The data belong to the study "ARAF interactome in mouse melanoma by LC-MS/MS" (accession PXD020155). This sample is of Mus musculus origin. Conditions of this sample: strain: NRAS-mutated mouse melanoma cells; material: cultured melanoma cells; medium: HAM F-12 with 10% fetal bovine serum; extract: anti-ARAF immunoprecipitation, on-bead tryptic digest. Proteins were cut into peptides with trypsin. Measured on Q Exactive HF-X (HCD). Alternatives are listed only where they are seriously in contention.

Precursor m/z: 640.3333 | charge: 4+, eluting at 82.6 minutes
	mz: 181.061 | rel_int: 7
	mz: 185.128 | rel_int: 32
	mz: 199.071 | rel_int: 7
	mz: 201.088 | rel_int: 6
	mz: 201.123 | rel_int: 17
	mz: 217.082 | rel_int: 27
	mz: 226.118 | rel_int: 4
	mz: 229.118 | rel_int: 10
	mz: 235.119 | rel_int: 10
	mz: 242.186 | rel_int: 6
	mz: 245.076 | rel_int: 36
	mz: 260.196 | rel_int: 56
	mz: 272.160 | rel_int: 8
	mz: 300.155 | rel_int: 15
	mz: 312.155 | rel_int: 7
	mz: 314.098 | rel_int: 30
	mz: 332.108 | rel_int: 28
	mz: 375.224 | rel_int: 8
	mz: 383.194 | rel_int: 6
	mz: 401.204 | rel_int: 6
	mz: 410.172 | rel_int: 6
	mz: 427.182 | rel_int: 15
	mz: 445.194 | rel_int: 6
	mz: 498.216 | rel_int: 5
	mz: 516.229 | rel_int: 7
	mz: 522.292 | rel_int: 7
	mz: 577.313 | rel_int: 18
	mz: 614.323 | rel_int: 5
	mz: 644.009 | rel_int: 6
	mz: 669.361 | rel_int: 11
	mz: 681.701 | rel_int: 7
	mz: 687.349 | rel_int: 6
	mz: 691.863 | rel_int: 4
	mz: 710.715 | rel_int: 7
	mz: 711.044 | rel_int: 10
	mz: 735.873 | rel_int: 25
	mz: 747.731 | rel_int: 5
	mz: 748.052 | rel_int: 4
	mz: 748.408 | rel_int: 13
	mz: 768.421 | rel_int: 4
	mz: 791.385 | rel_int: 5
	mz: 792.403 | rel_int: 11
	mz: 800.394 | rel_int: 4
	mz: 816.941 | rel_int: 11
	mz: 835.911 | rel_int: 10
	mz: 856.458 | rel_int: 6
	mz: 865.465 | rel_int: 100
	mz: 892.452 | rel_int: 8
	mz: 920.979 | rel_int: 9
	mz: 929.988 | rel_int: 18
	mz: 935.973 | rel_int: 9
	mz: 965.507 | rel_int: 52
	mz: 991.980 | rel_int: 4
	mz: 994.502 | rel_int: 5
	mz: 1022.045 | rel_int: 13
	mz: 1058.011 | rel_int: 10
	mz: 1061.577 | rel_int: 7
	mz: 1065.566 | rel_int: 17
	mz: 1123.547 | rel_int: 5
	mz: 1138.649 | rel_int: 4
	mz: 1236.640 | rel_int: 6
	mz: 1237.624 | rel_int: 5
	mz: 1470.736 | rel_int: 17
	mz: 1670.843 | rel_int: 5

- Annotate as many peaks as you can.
  b2 = 185.128, internal-ES-H2O = 199.071, internal-AE = 201.088, internal-SL = 201.123, internal-ES = 217.082, internal-LD = 229.118, internal-PH = 235.119, y2-H2O = 242.186, internal-DE = 245.076, y2 = 260.196, a3 = 272.160, b3 = 300.155, internal-DES-H2O = 314.098, internal-DES = 332.108, y3 = 375.224, internal-ESLA = 401.204, internal-FFD = 410.172, internal-LDES = 445.194, b5-H2O = 498.216, b5 = 516.229, y4 = 522.292, y14^3+ = 577.313, y16^3+ = 644.009, y5 = 669.361, y17^3+ = 681.701, y11^2+ = 691.863, y18^3+ = 710.715, y18^3+ isotope = 711.044, y12^2+ = 748.408, y6 = 768.421, y13^2+ = 816.941, y14-H2O^2+ = 856.458, y14^2+ = 865.465, y15-H2O^2+ = 920.979, y15^2+ = 929.988, y16^2+ = 965.507, y17^2+ = 1022.045, y18^2+ = 1065.566, y9 = 1138.649

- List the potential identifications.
  ALDESLAEPHLEDRTLVFFDLK
Confidence: 99%

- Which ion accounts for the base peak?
  The peak at m/z 865.465 comes from y14^2+, that is, the last 14 residues (PHLEDRTLVFFDLK), charge 2+.

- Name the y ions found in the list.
  y2, y3, y4, y5, y6, y9, y11, y12, y13, y14, y15, y16, y17 and y18.

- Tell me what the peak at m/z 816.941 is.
  m/z 816.941 = y13^2+; the last 13 residues (HLEDRTLVFFDLK), charge 2+.

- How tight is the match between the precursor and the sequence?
  The calculated m/z is 640.3339, so the error is -0.9 ppm.